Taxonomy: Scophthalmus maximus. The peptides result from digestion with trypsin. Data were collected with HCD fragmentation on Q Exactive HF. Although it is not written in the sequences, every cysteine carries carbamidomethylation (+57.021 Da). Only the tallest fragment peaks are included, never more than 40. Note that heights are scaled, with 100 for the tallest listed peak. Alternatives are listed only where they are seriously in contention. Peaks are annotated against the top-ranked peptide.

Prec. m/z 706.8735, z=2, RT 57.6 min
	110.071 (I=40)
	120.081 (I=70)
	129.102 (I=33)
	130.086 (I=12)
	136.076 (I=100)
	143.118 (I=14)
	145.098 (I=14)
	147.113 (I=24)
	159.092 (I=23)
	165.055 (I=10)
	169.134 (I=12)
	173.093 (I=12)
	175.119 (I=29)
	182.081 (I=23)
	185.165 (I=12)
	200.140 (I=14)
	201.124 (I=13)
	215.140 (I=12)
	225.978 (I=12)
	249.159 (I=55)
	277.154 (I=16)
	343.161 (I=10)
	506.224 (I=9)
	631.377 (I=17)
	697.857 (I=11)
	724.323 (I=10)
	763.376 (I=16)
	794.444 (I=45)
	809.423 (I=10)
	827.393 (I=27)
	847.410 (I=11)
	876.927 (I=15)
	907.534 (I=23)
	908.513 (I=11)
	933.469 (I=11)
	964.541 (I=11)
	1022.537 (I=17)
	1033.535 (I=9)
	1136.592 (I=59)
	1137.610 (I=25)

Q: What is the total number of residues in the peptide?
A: Peptide length = 11 residues.

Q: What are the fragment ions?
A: {"136.08": "immonium Y", "175.12": "y1", "215.14": "internal TL", "249.16": "a2", "277.15": "b2", "343.16": "internal LND", "506.22": "b4", "631.38": "y5", "794.44": "y6", "1136.59": "y9"}

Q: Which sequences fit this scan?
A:
1. YLNDLYTLELR | 0.99

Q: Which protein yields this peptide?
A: Host cell factor 1 (hcfc1a, A0A8D3ASL6), residues 174 to 184 (shared; other genes: 2).

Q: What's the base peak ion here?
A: m/z 136.076 is assigned as immonium Y, that is, the immonium ion of tyrosine.

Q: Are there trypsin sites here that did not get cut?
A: No, none.